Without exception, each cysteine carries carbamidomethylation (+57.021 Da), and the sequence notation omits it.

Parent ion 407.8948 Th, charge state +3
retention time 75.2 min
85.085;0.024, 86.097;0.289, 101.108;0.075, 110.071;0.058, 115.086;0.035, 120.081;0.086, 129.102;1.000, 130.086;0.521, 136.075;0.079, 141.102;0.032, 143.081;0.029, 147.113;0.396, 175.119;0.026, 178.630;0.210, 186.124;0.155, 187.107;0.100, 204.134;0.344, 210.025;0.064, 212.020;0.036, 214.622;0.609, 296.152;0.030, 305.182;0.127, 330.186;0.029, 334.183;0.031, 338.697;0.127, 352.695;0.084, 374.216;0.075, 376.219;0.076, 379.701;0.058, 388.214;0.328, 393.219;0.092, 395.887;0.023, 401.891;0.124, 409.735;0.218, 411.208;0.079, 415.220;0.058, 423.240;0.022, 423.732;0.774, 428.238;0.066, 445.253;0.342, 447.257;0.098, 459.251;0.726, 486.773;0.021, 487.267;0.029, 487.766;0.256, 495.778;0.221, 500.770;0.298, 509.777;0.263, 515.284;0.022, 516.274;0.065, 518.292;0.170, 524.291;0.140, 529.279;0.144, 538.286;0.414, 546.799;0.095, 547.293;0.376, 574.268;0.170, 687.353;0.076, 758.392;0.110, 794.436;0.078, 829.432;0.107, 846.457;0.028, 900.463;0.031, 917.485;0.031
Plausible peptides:
- RRDYIAAATGK - 0.99
Molecular formula: C52H88N18O16 | Matched intensity: 75% | From protein: Protein smoothened (smo, P91682)
Identified fragments:
- 86.097: imm(L/I)
- 101.108: imm(K)
- 115.086: AA-CO internal
- 129.102: y1-H2O
- 130.086: y1-NH3
- 136.075: imm(Y)
- 143.081: AA internal
- 147.113: y1
- 186.124: y2-H2O
- 187.107: y2-NH3
- 204.134: y2
- 214.622: b3++
- 296.152: b4++
- 305.182: y3
- 352.695: b5++
- 376.219: y4
- 379.701: b6-NH3++
- 388.214: b6++
- 401.891: parent-H2O+++
- 411.208: b3-NH3
- 415.220: b7-NH3++
- 423.732: b7++
- 428.238: b3
- 447.257: y5
- 459.251: b8++
- 500.770: b9-H2O++
- 509.777: b9++
- 518.292: y6
- 529.279: b10-H2O++
- 538.286: b10++
- 574.268: b4-NH3
- 687.353: b5-NH3
- 758.392: b6-NH3
- 794.436: y8
- 829.432: b7-NH3
- 846.457: b7
- 900.463: b8-NH3

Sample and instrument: This sample is of Drosophila melanogaster origin. Sample details: material: whole larvae lysate; extract: anti-Myc immunoprecipitation. Enzymatic digestion was performed using trypsin. Measured on Q Exactive.